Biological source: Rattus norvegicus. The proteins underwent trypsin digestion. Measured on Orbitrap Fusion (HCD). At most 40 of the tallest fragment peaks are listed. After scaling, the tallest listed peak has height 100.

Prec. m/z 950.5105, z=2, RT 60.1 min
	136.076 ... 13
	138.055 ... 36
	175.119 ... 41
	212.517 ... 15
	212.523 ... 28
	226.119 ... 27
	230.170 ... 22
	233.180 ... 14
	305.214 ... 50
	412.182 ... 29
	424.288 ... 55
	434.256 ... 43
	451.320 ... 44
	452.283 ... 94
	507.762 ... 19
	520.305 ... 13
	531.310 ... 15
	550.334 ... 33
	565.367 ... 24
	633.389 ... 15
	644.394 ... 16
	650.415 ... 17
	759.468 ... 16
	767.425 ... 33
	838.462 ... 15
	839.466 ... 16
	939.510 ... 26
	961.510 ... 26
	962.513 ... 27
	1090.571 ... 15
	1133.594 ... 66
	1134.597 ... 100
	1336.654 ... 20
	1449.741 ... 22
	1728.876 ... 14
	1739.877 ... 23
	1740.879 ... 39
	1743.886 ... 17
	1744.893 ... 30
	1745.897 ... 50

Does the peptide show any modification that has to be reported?
Yes, it is modified: a TMTpro tag on the N-terminus.

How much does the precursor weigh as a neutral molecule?
The neutral mass is 1899.006 Da, from (m/z − 1.00728) × 2.

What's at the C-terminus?
Arginine [R].

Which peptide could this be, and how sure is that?
(+304.21)-FISDATPQGEVYLR
Estimated confidence: very strong

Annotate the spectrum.
imm. Y 136.076
y1 175.119
intact tag 305.214
int(PQGE) 412.182
a1 424.288
b1 452.283
y4 550.334
b2 565.367
b4 767.425
b5 838.462
b5 13C 839.466
b6 939.510
y8 961.510
y8 13C 962.513
y10 1133.594